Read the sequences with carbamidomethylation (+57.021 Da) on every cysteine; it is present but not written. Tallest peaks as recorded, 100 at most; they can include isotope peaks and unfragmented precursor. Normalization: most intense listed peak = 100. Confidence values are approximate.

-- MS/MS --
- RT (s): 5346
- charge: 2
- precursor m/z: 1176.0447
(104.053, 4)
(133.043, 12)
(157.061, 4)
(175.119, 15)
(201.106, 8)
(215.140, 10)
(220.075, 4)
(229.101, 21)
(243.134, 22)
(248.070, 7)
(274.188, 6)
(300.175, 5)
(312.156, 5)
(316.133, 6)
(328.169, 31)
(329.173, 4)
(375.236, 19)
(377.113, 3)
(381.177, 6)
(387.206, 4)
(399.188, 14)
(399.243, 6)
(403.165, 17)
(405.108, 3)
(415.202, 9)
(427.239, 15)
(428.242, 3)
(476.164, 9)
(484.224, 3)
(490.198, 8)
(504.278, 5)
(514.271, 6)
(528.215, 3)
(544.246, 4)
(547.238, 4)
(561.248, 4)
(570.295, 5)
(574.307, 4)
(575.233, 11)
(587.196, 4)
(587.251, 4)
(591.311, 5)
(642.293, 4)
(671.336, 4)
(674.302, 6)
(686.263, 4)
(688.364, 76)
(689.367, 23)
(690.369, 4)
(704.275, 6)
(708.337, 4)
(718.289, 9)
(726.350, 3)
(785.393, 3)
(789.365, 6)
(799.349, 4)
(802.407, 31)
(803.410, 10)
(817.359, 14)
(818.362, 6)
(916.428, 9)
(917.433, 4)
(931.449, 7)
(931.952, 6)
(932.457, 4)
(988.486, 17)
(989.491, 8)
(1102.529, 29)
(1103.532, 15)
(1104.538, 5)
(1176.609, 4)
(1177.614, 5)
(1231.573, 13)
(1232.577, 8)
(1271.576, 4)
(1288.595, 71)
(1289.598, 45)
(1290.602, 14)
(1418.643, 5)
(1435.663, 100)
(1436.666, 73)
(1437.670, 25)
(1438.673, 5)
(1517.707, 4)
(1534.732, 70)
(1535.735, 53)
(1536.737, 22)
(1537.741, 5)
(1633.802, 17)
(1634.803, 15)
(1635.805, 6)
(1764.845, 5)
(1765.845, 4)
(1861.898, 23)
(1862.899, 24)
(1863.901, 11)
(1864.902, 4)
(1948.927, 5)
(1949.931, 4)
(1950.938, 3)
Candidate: LECSPMVVFGENWNPSETVR
ID confidence: 99%
Modifications: only the fixed ones | Share of listed intensity explained: 90% | Backbone bonds with an ion: 18 of 19 | Protein match: N-lysine methyltransferase SMYD2 (SMYD2, Q9NRG4) | Protein positions: 88-107 | Measured neutral mass: 2350.075 Da
What each peak is: 104.05 [immonium M], 133.04 [immonium C(cam)], 175.12 [y1], 201.11 [internal PM-28], 215.14 [a2], 220.08 [internal CS-28], 229.10 [internal PM], 243.13 [b2], 248.07 [internal CS], 274.19 [y2], 316.13 [internal SPM], 328.17 [internal PMV], 329.17 [internal PMV isotope], 375.24 [y3], 377.11 [internal ECS], 403.17 [b3], 415.20 [internal SPMV], 427.24 [internal PMVV], 428.24 [internal PMVV isotope], 476.16 [internal CSPM], 490.20 [b4], 504.28 [y4], 574.31 [internal PMVVF], 587.25 [b5], 591.31 [y5], 671.34 [y6-17], 688.36 [y6], 689.37 [y6 isotope], 690.37 [y6 2nd isotope], 718.29 [b6], 789.37 [a7], 799.35 [b7-18], 802.41 [y7], 803.41 [y7 isotope], 817.36 [b7], 818.36 [b7 isotope], 916.43 [b8], 917.43 [b8 isotope], 931.45 [y16^2], 931.95 [y16^2 isotope], 932.46 [y16^2 2nd isotope], 988.49 [y8], 989.49 [y8 isotope], 1102.53 [y9], 1103.53 [y9 isotope], 1104.54 [y9 2nd isotope], 1231.57 [y10], 1232.58 [y10 isotope], 1271.58 [y11-17], 1288.60 [y11], 1289.60 [y11 isotope], 1290.60 [y11 2nd isotope], 1418.64 [y12-17], 1435.66 [y12], 1436.67 [y12 isotope], 1437.67 [y12 2nd isotope], 1438.67 [y12 3rd isotope], 1517.71 [y13-17], 1534.73 [y13], 1535.74 [y13 isotope], 1536.74 [y13 2nd isotope], 1537.74 [y13 3rd isotope], 1633.80 [y14], 1634.80 [y14 isotope], 1635.81 [y14 2nd isotope], 1764.85 [y15], 1765.85 [y15 isotope], 1861.90 [y16], 1862.90 [y16 isotope], 1863.90 [y16 2nd isotope], 1864.90 [y16 3rd isotope], 1948.93 [y17], 1949.93 [y17 isotope], 1950.94 [y17 2nd isotope]

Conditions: The specimen is from Homo sapiens. Sample conditions: material: bladder tissue; method: LC-MS/MS, Q Exactive HF. Digestion: trypsin. The fragmentation method was HCD.